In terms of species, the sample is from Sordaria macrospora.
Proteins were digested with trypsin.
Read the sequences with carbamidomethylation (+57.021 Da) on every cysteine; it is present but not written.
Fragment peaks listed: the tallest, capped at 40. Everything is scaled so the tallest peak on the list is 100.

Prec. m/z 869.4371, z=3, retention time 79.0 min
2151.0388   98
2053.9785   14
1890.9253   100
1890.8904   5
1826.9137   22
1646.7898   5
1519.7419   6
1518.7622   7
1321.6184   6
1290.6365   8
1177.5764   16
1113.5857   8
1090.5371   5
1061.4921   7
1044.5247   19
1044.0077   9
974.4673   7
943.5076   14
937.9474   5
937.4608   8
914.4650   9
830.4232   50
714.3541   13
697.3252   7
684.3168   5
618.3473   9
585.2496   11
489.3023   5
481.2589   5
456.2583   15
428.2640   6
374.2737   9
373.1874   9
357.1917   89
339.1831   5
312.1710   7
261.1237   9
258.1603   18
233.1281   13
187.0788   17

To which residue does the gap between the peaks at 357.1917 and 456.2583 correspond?
Measured gap 99.0666 versus residue mass 99.0684: a match to valine (V).

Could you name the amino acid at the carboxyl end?
Lysine (K)

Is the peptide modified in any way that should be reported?
Yes. To report: oxidation on M14.

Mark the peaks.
{"y(3)": 374.2737, "y(4)": 489.3023, "y(5)": 618.3473, "y(7)": 830.4232, "y(8)": 943.5076, "y(9)": 1090.5371, "y(10)": 1177.5764, "y(11)": 1290.6365, "y(13)": 1518.7622, "y(14)": 1646.7898, "y(16)": 1890.9253, "y(17)": 2053.9785, "y(18)": 2151.0388, "b(3)": 357.1917, "b(4)": 456.2583, "y(16)-CH4SO": 1826.9137, "y(16)-NH3 2+": 937.4608, "b(3)-H2O": 339.1831, "a(4)": 428.2640, "int. PY-CO": 233.1281, "int. PY": 261.1237, "int. PFQ": 373.1874, "int. PDEDK": 585.2496, "int. PDEDKV": 684.3168, "int. PFQNNI": 714.3541}

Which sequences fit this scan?
GLWVPYPFQNNISM(ox)LPDEDKVK
Conf.: 99%

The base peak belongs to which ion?
The ion observed at m/z 1890.9253 is y(16). It represents the last 16 residues (PFQNNISMLPDEDKVK), charge 1+.